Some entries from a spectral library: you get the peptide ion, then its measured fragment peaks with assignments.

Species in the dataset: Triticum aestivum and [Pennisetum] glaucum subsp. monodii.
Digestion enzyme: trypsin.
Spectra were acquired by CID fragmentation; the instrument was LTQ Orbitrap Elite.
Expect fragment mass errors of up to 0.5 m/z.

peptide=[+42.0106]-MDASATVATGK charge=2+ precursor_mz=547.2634
173.9 16
175.0 15
201.0 24
204.1 13 y2
229.1 11
274.2 12
287.1 11 y3-H2O
289.0 39 b2 or y6++
290.1 13
305.1 57 y3
306.1 20
358.1 23
359.0 18
360.1 68 b3
376.1 73 y4
398.4 18
403.2 15
419.1 15
424.0 21
425.1 11
428.0 15
429.1 27 b4-H2O
431.0 11
432.1 24
433.3 27
434.2 78
435.1 16
436.0 21
437.1 16
440.5 23
442.9 36
445.4 11
446.2 14
447.2 70 b4
448.1 15 b4 iso1
451.9 100
455.3 14
457.3 13 y5-H2O
461.0 69 y10++
475.3 56 y5
481.2 11
488.4 12
489.9 10
491.4 14
494.0 11
496.7 25
500.1 51 b5-H2O
501.2 22 b5-H2O iso1
502.3 15
503.2 32
504.3 15
508.3 14
511.4 15
512.3 11
517.0 22
518.1 24 b5
520.5 25
558.3 15
576.3 89 y6
577.3 33 y6 iso1
578.5 11
591.2 21
592.4 15
601.3 14 b6-H2O
602.3 18
619.4 30
620.3 17
621.4 12
629.5 25
630.4 20
637.4 10
647.4 54 y7
648.4 34
663.3 11
700.3 45 b7-H2O
701.3 23 b7-H2O iso1
708.4 16
716.4 65
717.3 18
718.3 18 b7
721.5 11
731.3 13
732.5 11
734.4 97 y8
735.5 45 y8 iso1
736.4 11
787.5 12
789.3 62 b8
790.6 28
805.5 16 y9
806.6 14
809.5 13
810.5 11
864.5 20
865.4 28
867.4 25
890.4 28 b9
902.4 20 y10-H2O
920.5 36 y10
921.5 22 y10 iso1
Match confidence: secure

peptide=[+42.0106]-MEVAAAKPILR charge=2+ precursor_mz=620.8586
216.2 17
255.2 8
303.0 43 b2
341.0 8
359.0 8
374.5 9
384.1 8 b3-H2O
384.8 15
388.1 38
402.1 51 b3
403.3 10 b3 iso1
406.1 22
413.9 12
418.2 8
419.2 8
420.3 25
440.4 9
451.0 9
453.3 10
470.0 39 y9++
473.2 74 b4
474.4 11 b4 iso1
480.3 8 y4-H2O
481.7 9
488.3 11
489.3 12
497.0 19
498.3 96 y4
499.4 30 y4 iso1
505.4 10
506.5 21
507.5 9
513.5 11
515.5 14
516.4 8
525.5 11
528.0 10
529.3 9
534.2 38 y10++ or b10++
534.9 10
539.2 8
540.7 20
544.3 28 b5
545.3 14 b5 iso1
554.1 10
555.3 14
556.5 11
557.7 25
559.3 13
560.4 10
561.4 9
567.1 10
570.3 8
571.4 11
575.3 9
576.4 16
577.5 28
578.4 17
579.4 13
580.2 10
581.9 13
582.9 17
584.4 23
585.3 19
586.2 13
588.3 12
589.4 10
590.4 10
591.2 8
592.4 8
626.5 28 y5
627.4 13 y5 iso1
637.0 9
645.8 9
653.4 9
662.5 10
663.5 11
668.1 16
675.5 24
680.4 10 y6-NH3
682.5 8
685.6 9
697.5 62 y6
698.5 24 y6 iso1
701.6 11
730.6 10
731.4 8
736.5 12
750.4 8
763.7 13
768.5 90 y7
769.6 32 y7 iso1
801.3 10
817.5 10
822.5 8 y8-NH3 or b8-H2O
839.6 100 y8
840.6 28 y8 iso1
851.8 10
938.7 13 y9
987.4 10
Match confidence: secure

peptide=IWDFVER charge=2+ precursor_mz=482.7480
141.0 3
159.1 2 imm(W)
169.1 1
170.0 1
175.2 2
187.1 6
201.1 2
219.2 2
227.1 2
229.1 1
237.2 3
246.6 1
247.3 2
255.2 1
263.2 1
272.1 18 a2
273.3 4
300.3 26 b2
301.3 3
302.3 1
304.0 3 y2
318.3 3
331.3 1
347.8 1
349.1 1
361.2 1
369.0 4
376.3 1
382.8 1
393.5 1
403.4 9 y3
404.5 1 y3 iso1
408.5 1
415.2 8 b3
416.1 2 b3 iso1
417.6 4
418.4 1
426.5 7 y6++
433.2 1
436.2 1
437.3 2
438.4 2
444.5 1
446.2 1
447.2 2
450.2 1
452.3 1
454.3 1
455.4 1
456.8 1
534.3 1
550.3 15 y4
551.5 3 y4 iso1
562.4 2 b4
563.5 1
573.5 2
589.3 4
600.9 1
647.4 1
648.5 1
665.4 100 y5
666.4 32 y5 iso1
686.6 2
736.6 7
790.5 1
851.5 17 y6
852.5 6 y6 iso1
Match confidence: probable